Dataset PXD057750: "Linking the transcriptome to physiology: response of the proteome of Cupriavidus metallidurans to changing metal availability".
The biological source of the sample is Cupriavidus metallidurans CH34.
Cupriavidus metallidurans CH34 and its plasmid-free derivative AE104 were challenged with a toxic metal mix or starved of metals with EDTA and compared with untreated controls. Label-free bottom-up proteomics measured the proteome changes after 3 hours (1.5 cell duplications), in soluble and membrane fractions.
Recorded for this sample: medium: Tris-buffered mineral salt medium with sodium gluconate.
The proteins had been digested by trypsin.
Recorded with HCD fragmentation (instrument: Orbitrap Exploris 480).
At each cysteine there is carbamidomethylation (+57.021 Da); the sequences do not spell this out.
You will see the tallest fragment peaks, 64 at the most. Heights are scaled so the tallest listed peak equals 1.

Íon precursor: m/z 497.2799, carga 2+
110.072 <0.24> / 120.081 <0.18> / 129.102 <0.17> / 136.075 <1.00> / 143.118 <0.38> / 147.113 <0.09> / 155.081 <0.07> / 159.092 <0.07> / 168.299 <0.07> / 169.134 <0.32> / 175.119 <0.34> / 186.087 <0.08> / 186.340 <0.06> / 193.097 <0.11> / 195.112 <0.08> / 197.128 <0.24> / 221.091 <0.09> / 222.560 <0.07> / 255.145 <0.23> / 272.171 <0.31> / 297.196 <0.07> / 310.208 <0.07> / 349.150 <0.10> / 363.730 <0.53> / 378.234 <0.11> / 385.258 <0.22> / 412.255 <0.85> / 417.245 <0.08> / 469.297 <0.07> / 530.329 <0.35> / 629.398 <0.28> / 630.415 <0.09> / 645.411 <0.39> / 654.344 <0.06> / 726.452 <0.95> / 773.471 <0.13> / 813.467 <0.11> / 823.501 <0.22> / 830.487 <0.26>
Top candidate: YGQFLLPR (confidence 99%)
PTMs: none | Precursor error: +0.9 ppm | Bonds covered: 6 of 7 | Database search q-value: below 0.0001 | Taxon: Cupriavidus metallidurans | Stretches of unproven order: F4-L5
Fragment matches: imm F = 120.081, imm Y = 136.075, y1+ = 175.119, a2+ = 193.097, b2+ = 221.091, y2-NH3+ = 255.145, y2+ = 272.171, b3+ = 349.150, y3+ = 385.258, y5+ = 645.411, y6+ = 773.471, y7-NH3+ = 813.467, y7+ = 830.487
Apparently also in the isolation window: GLPPVIIER, 2+, precursor 497.31. Ions: y3+ = 417.245, y4+ = 530.329, y5+ = 629.398, y6+ = 726.452, y7+ = 823.501